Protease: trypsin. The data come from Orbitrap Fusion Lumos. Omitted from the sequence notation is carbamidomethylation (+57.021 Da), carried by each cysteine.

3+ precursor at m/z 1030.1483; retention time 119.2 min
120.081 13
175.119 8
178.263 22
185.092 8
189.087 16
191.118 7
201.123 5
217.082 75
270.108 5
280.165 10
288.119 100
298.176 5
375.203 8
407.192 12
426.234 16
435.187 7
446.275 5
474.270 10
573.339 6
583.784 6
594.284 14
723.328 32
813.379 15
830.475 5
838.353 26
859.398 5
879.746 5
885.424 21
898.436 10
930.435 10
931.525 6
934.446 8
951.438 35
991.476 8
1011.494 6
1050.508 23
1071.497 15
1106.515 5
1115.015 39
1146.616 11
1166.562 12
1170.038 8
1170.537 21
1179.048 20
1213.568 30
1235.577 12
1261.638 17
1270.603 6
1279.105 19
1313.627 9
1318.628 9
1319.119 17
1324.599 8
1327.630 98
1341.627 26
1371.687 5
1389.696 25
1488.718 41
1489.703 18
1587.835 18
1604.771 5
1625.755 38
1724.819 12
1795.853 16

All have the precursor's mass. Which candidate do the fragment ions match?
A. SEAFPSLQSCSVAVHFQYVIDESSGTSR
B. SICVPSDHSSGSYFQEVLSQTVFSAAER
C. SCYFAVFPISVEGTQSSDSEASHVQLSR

A; SEAFPSLQSCSVAVHFQYVIDESSGTSR.

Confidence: 0.99
Fragment assignments:
- imm(F), 120.081
- y1, 175.119
- internal PS, 185.092
- a2, 189.087
- internal SL, 201.123
- b2, 217.082
- b3-18, 270.108
- internal PSL-18, 280.165
- b3, 288.119
- internal PSL, 298.176
- a4, 407.192
- internal PSLQ, 426.234
- b4, 435.187
- y6, 594.284
- y7, 723.328
- y14^2, 813.379
- y8, 838.353
- y16^2, 898.436
- y25^3, 934.446
- y9, 951.438
- y18^2, 991.476
- y10, 1050.508
- y19^2, 1071.497
- y20^2, 1115.015
- y21-18^2, 1170.038
- y21-17^2, 1170.537
- y21^2, 1179.048
- y11, 1213.568
- y22^2, 1235.577
- y23^2, 1279.105
- y24-18^2, 1318.628
- y24-17^2, 1319.119
- y12-17, 1324.599
- y24^2, 1327.630
- y12, 1341.627
- y14, 1625.755
- y15, 1724.819
- y16, 1795.853